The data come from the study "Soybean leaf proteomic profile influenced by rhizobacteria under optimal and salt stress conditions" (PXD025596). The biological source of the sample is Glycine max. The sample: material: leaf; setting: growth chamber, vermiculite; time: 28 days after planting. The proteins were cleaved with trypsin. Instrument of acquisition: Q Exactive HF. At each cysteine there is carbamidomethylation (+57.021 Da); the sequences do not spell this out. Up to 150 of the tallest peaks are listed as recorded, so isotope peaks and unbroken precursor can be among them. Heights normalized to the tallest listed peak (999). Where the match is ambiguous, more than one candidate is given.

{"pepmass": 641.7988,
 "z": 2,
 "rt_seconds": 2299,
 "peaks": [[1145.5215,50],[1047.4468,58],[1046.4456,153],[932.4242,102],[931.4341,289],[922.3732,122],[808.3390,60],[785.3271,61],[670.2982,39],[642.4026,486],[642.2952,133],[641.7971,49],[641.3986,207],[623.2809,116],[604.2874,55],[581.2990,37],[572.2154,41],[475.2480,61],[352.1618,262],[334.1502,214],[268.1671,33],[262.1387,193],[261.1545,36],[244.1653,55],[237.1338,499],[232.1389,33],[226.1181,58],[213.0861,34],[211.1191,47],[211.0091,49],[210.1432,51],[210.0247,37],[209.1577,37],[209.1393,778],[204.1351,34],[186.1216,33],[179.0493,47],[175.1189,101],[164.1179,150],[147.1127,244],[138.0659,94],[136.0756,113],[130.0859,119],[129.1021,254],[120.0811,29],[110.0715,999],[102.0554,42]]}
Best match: HVDPTEENVDK (very strong, 99%)
Modified residues: none | Elemental formula: C53H83N15O22 | Share of listed intensity explained: 68% | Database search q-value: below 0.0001 | Neutral mass: 1281.583 Da | Order taken from the database: P4-E6
Fragment annotation: 147.1127 -> y1; 262.1387 -> y2; 475.2480 -> y4; 604.2874 -> y5; 931.4341 -> y8; 1046.4456 -> y9; 1145.5215 -> y10; 237.1338 -> b2; 352.1618 -> b3; 808.3390 -> b7; 922.3732 -> b8; 129.1021 -> y1-H2O; 130.0859 -> y1-NH3; 334.1502 -> b3-H2O; 209.1393 -> a2; 641.7971 -> parent++; 213.0861 -> internal DP; 670.2982 -> internal PTEENV; 102.0554 -> E immonium; 110.0715 -> H immonium; 210.1432 -> a2 iso1; 1047.4468 -> y9 iso1